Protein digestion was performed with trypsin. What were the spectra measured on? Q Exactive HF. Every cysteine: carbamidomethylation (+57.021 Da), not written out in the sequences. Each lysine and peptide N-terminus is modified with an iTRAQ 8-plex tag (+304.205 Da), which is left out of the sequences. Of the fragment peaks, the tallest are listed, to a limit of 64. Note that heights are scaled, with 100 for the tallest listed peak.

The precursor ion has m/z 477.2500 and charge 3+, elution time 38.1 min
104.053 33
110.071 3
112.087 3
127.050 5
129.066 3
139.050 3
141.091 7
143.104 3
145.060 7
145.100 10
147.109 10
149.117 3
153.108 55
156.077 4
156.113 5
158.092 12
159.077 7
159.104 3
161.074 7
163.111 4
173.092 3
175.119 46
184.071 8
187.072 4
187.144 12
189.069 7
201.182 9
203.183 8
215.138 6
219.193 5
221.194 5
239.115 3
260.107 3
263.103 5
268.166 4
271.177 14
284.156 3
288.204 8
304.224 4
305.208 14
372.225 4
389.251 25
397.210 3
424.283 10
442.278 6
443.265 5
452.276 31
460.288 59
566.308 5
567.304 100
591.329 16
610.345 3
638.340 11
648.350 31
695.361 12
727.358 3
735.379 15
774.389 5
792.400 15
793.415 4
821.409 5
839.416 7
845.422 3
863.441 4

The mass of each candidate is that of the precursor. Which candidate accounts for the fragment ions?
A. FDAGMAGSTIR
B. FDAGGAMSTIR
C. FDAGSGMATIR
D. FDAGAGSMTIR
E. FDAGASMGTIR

Option C. Matches among the b and y ions: 10 for A, 10 for B, 14 for C, 10 for D and 10 for E.

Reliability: high, 99%
Labelled peaks: b2 at 567.30 | y4 at 460.29 | y1 at 175.12 | imm(M) at 104.05 | y6 at 648.35 | b1 at 452.28 | y3 at 389.25 | y5 at 591.33 | y7 at 735.38 | y8 at 792.40 | y2-NH3 at 271.18 | y1-NH3 at 158.09 | b4 at 695.36 | internal TI-CO at 187.14 | b3 at 638.34 | a1 at 424.28 | y2 at 288.20 | internal DA-CO at 159.08 | internal GM-CO at 161.07 | internal GM at 189.07 | b6 at 839.42 | internal GS at 145.06 | y4-H2O at 442.28 | internal TI at 215.14 | y8-H2O at 774.39 | internal GS-H2O at 127.05 | b6-H2O at 821.41 | y4-NH3 at 443.27 | y3-NH3 at 372.23 | internal DA at 187.07 | y9 at 863.44 | internal AT at 173.09 | a3 at 610.35 | y9-H2O at 845.42 | internal GMA at 260.11 | internal AG at 129.07 | imm(R-NH3) at 112.09